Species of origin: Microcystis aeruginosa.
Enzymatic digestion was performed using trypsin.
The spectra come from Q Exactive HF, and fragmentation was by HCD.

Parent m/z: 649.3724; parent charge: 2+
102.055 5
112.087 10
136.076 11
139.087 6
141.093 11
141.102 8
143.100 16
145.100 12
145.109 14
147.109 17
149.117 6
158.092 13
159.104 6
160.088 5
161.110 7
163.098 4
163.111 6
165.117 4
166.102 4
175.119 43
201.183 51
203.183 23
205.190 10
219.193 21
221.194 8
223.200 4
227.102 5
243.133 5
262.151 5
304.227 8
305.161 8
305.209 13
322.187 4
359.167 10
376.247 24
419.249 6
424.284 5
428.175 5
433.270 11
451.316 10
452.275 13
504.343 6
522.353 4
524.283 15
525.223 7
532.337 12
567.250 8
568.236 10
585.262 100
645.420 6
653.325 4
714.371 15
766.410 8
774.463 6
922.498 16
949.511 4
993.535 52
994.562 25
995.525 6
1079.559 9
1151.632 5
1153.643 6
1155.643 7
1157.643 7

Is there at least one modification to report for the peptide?
Yes, the following: an iTRAQ 8-plex tag on the N-terminus.

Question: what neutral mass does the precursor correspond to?
1296.730 Da = 2 × (m/z − 1.00728).

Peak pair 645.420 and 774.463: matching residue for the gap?
Delta = 129.043; match: glutamate (E) (residue mass 129.043).

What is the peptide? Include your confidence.
[+304.2054]-AGVLETTFR (secure)

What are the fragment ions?
imm(E) at 102.055, imm(R-17) at 112.087, y1-17 at 158.092, y1 at 175.119, y2-17 at 305.161, whole tag at 305.209, y2 at 322.187, b1 at 376.247, b2 at 433.270, a3 at 504.343, y4 at 524.283, b3 at 532.337, b4 at 645.420, y5 at 653.325, y6 at 766.410, b5 at 774.463, y8 at 922.498

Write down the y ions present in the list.
y1, y2, y4, y5, y6 and y8.

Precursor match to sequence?
The theoretical m/z is 649.3745, which gives an error of -3.2 ppm.